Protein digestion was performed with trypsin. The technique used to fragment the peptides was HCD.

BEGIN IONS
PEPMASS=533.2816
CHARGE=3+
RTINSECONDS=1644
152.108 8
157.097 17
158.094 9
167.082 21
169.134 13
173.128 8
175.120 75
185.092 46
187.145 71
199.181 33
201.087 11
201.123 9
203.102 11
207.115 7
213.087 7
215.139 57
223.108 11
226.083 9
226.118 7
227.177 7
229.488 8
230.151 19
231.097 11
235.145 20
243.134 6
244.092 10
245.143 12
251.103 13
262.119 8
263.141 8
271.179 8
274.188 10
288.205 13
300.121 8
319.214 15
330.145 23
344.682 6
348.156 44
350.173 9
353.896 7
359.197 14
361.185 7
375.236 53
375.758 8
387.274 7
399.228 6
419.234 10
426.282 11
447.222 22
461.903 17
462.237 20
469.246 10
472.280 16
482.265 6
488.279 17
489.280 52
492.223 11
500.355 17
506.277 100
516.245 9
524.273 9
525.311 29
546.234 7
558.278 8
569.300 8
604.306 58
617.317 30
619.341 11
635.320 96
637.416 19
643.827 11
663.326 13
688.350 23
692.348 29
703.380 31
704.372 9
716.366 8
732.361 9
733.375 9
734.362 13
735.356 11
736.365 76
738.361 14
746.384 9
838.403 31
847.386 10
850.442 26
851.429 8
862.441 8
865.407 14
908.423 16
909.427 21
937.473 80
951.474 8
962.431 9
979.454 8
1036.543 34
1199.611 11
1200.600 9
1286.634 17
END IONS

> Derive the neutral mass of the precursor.
M = (m/z − 1.00728) × 3 = 1596.823 Da.

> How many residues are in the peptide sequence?
The peptide is 14 residues long.

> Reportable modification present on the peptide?
Nope.

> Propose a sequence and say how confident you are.
ITPSYVSFVDGERK
How sure: very strong

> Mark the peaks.
y(2)(2+) 152.108 | a(2) 187.145 | b(2) 215.139 | y(4)(2+) 245.143 | internal PSY-18 330.145 | internal PSY 348.156 | internal SYV 350.173 | b(4) 399.228 | internal PSYV 447.222 | y(12)(3+) 461.903 | y(12)(3+) 13C 462.237 | y(8)(2+) 469.246 | y(4) 489.280 | y(5) 604.306 | y(11)-17(2+) 635.320 | y(11)(2+) 643.827 | y(12)(2+) 692.348 | y(6) 703.380 | y(13)-17(2+) 734.362 | y(7) 850.442 | y(8) 937.473 | y(9) 1036.543 | y(10) 1199.611 | y(11) 1286.634